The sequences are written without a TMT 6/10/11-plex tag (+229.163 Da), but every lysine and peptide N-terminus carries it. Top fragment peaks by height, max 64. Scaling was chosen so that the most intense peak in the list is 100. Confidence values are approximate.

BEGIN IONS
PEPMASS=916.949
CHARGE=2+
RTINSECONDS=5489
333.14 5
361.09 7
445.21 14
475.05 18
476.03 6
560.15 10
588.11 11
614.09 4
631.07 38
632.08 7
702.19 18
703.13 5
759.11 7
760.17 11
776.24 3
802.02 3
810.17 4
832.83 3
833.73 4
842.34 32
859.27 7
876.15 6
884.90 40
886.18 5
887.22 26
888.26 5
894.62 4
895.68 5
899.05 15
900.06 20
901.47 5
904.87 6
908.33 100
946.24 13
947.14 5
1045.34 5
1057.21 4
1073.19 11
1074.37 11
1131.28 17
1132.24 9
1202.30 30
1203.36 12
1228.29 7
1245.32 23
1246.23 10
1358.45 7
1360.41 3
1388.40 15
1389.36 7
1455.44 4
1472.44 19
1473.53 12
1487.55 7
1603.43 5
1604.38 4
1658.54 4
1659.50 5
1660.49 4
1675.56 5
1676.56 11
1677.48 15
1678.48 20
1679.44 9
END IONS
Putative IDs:
#1 MNINGQWEGEVNGR, 99%
PTMs: only the fixed ones; Elemental formula: C74[13C]4H122N23[15N]O25S; Calculated monoisotopic mass: 1831.8838 Da; Backbone bonds with an ion: 11 of 13; Source protein: Crk-like protein (CRKL, P46109); Protein positions: 269-282; Species: Homo sapiens; Neutral mass: 1831.883 Da; Order taken from the database: G9-E10, N12-G13
Matched peaks:
ion	m/z
y(6)	631.07
b(8)	1202.30
b(6)	887.22
y(11)	1245.32
y(13)	1472.44
b(2)	475.05
b(4)	702.19
y(10)	1131.28
b(10)	1388.40
y(4)	445.21
y(8)	946.24
b(8) isotope	1203.36
y(13) isotope	1473.53
y(9)	1074.37
b(3)	588.11
b(7)	1073.19
y(7)	760.17
a(3)	560.15
y(11) isotope	1246.23
y(10) isotope	1132.24
y(6) isotope	632.08
b(10) isotope	1389.36
b(11)	1487.55
y(12)	1358.45
b(1)	361.09
a(6)	859.27
y(11)-NH3	1228.29
b(5)	759.11
b(2) isotope	476.03
a(1)	333.14
y(8) isotope	947.14
b(13) isotope	1659.50
b(6) isotope	888.26
a(7)	1045.34
b(4) isotope	703.13
y(13)-NH3	1455.44
b(13)	1658.54
y(9)-NH3	1057.21
a(10)	1360.41

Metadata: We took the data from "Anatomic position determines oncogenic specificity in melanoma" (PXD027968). The biological source of the sample is Homo sapiens. Cell lysis, anti-V5 immunoprecipitation on Protein G beads, on-bead trypsin/LysC digestion, TMT11-plex labelling, high-pH reversed-phase fractionation into 4 fractions; EASY-nLC 1200 with Orbitrap Fusion Lumos, MS3 SPS. Conditions of this sample: strain: WM3918; material: melanoma cells; genotype: CRKL overexpression; extract: anti-V5 immunoprecipitation; multiplexed groups: V5-tagged CRKL bait (6 replicates) and untagged CRKL control (5 replicates). The proteins were cleaved with trypsin. Instrument used: Orbitrap Fusion Lumos. Fragmentation used: CID. Fragments were measured at unit resolution, so match them within 0.5 m/z.